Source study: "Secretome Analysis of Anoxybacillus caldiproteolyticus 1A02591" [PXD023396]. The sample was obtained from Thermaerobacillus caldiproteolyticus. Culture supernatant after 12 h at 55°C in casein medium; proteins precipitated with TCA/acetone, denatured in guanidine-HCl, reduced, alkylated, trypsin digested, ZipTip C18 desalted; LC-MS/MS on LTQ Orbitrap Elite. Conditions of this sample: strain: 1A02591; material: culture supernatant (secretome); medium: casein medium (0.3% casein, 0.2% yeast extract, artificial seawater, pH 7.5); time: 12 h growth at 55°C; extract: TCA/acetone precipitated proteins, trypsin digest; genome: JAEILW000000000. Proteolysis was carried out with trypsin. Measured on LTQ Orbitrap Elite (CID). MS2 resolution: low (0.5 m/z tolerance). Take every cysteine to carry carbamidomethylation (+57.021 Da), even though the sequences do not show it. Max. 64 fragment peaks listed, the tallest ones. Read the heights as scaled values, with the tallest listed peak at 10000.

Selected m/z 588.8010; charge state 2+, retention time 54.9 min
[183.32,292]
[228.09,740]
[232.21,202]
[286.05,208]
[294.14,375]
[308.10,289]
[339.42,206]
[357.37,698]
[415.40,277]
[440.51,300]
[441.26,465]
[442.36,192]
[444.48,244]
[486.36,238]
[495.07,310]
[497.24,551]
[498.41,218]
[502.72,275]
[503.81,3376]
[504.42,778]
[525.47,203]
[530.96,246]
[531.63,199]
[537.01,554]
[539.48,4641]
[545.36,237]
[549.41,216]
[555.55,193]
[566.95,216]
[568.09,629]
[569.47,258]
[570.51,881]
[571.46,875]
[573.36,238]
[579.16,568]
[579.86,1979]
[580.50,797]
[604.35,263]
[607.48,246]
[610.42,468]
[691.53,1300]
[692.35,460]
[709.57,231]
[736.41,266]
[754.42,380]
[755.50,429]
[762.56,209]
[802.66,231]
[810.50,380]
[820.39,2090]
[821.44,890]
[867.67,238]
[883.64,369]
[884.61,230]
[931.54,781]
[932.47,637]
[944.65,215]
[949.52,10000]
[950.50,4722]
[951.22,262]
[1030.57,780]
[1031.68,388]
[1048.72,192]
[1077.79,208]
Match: VKEESYFFK, probability 0.99
Molecular formula: C57H81N11O16; Theoretical neutral mass: 1175.5863 Da; Share of listed intensity explained: 65%; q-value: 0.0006; Taxon: Thermaerobacillus caldiproteolyticus; Observed mass: 1175.587 Da; Residues the ladder does not order: none
What each peak is:
949.52  y7
950.50  y7 isotope
539.48  y8++
820.39  y6
579.86  precursor-H2O++
691.53  y5
821.44  y6 isotope
931.54  y7-H2O
1030.57  b8
228.09  b2
357.37  b3
441.26  y3
692.35  y5 isotope
1031.68  b8 isotope
294.14  y2
883.64  b7
736.41  b6
604.35  y4
573.36  b5
486.36  b4
884.61  b7 isotope
339.42  b3-H2O
442.36  y3 isotope